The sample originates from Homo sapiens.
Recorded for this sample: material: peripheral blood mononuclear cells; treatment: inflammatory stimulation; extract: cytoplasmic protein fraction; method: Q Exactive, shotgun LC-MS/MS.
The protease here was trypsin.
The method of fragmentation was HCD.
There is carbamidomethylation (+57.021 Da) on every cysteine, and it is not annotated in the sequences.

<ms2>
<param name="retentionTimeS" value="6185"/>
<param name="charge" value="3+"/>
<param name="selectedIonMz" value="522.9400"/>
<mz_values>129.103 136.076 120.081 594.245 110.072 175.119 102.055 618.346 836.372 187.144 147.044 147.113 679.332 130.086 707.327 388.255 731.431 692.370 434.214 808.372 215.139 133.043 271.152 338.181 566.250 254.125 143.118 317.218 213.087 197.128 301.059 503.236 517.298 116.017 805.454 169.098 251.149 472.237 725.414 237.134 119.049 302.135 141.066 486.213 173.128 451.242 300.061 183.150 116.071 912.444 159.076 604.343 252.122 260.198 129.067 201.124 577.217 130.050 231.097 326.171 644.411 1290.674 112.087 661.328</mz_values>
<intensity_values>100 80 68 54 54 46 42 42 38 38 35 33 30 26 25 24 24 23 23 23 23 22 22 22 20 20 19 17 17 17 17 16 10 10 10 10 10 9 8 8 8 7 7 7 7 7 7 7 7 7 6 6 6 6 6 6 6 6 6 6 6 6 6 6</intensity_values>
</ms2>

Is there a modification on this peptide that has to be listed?
None.

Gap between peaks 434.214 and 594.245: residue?
A difference of 160.031 is observed; it matches cysteine (C) with carbamidomethylation, residue mass 160.031.

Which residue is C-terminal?
Residue: lysine (K).

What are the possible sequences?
{"NRYCLELTEAGLK": "probable, 90%"}

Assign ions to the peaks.
102.055	immonium E
112.087	immonium R-NH3
129.103	y1-H2O
130.086	y1-NH3
133.043	immonium C(cam)
136.076	immonium Y
147.113	y1
254.125	b2-NH3
260.198	y2
271.152	b2
302.135	int TEA
317.218	y3
388.255	y4
434.214	b3
517.298	y5
566.250	a4
577.217	b4-NH3
594.245	b4
618.346	y6
679.332	a5
707.327	b5
731.431	y7
808.372	a6
836.372	b6

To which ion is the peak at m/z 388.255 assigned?
The signal at m/z 388.255 corresponds to y4, namely the last 4 residues (AGLK), charge 1+.

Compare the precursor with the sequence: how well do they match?
The mass error is +7.0 ppm, as the calculated m/z is 522.9363.

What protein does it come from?
GSK3B-interacting protein (GSKIP, Q9P0R6), residues 74 to 86.